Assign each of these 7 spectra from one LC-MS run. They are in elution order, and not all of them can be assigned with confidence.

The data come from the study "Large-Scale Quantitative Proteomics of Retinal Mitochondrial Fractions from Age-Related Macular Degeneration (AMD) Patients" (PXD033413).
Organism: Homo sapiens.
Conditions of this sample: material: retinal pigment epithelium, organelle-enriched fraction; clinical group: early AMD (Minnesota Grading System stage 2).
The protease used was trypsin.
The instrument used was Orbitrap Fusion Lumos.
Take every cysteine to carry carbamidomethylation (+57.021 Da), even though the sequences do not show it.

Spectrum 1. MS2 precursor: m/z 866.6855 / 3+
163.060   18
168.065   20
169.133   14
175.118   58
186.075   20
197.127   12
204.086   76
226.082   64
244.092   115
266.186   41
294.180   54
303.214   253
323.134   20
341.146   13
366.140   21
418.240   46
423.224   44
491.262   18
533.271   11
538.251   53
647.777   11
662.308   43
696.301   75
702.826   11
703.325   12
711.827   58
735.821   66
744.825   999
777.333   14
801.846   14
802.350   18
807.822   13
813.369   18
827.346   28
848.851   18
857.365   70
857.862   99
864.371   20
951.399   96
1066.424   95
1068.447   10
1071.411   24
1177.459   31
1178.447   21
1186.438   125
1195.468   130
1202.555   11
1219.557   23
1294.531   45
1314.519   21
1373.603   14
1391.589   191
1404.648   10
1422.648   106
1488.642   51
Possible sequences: unidentified
Several fragments fit a peptide of similar m/z: ENPPVEDSSDEDDKR, charge 2, m/z 866.37; its peaks: y1 175.118, b2 244.092, y2 303.214, b3 341.146, y3 418.240, y4 533.271, y5 662.308, y6 777.333, y7 864.371, y8 951.399, y9 1066.424, y10 1195.468, y11 1294.531, y12 1391.589, y13 1488.642

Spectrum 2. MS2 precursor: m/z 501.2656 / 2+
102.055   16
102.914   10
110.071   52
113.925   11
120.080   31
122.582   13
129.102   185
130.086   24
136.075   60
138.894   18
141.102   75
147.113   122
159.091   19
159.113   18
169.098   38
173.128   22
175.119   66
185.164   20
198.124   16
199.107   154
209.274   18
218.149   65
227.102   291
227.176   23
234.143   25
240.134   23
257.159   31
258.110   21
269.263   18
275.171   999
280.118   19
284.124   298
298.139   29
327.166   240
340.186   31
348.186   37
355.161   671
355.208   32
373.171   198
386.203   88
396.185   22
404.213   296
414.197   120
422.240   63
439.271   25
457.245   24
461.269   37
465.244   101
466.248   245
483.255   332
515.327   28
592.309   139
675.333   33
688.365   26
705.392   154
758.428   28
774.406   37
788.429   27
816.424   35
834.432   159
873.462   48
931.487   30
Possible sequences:
- EQPKATEAK (25%)
- QVAEVEAQK (10%)
Another sequence also explains some of the peaks.
Interpreted peaks for the leading candidate:
m/z 147.113: y1
m/z 218.149: y2
m/z 258.110: b2
m/z 355.161: b3
m/z 483.255: b4
m/z 129.102: y1-H2O
m/z 130.086: y1-NH3
m/z 465.244: b4-H2O
m/z 102.055: a1
m/z 327.166: a3
m/z 373.171: ATEA internal

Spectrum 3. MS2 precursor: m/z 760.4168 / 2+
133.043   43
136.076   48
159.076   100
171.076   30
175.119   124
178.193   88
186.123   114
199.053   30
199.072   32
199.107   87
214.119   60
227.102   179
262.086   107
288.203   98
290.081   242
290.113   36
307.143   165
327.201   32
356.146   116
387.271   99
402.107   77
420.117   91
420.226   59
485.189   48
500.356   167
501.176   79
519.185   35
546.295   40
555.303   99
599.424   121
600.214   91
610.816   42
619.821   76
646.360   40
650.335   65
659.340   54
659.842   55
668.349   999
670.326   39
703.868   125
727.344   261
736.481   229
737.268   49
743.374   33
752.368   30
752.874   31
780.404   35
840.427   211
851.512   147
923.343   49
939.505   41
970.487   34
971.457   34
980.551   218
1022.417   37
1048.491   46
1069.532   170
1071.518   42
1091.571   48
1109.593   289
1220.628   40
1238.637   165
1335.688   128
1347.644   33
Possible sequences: no reliable match

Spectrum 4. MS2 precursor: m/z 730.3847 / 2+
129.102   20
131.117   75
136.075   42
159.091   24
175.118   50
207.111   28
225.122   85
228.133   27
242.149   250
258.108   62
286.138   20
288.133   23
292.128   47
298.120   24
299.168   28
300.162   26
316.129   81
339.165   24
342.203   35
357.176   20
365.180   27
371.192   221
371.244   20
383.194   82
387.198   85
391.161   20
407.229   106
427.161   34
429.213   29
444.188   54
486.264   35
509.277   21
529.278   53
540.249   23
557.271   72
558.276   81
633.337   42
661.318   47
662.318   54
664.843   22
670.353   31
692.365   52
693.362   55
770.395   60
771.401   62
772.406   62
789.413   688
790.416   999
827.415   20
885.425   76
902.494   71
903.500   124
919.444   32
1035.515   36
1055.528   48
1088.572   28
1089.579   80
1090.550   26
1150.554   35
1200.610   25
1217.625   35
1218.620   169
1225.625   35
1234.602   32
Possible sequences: no confident match
Several fragments fit a peptide of similar m/z: IQEWIPPSTPYK, charge 2, m/z 729.88; its peaks: b2 242.149, b3 371.192, y3 407.229, b4 557.271, b5 670.353, y6 692.365, y7 789.413, y8 902.494, y9 1088.572, y10 1217.625

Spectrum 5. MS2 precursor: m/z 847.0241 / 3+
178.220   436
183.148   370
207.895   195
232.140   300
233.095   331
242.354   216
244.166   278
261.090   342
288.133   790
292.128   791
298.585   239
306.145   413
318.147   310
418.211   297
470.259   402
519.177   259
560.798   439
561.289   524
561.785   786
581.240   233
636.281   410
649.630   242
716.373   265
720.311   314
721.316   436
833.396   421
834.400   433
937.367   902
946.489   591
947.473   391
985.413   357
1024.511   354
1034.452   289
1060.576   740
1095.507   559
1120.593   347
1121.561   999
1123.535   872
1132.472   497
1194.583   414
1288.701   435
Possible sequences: no peptide assigned

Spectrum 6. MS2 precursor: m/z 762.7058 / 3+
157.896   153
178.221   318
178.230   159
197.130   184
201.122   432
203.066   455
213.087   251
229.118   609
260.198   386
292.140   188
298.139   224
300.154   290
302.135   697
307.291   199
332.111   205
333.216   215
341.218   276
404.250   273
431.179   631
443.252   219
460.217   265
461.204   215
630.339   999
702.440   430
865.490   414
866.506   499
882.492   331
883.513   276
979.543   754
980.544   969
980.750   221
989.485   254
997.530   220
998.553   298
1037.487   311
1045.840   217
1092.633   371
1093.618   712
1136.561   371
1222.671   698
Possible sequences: none found
Several fragments fit a peptide of similar m/z: SDVEINYSLIEIK, charge 2, m/z 761.90; its peaks: b2 203.066, y2 260.198, b3 302.135, b4 431.179, y6 702.440, y8 979.543, y9 1092.633

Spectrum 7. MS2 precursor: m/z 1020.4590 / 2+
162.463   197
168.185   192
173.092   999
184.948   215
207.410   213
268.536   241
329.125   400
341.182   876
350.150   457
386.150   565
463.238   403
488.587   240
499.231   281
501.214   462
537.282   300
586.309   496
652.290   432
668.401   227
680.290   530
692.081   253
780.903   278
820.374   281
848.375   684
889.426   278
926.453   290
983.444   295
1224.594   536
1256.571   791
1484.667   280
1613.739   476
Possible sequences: no reliable match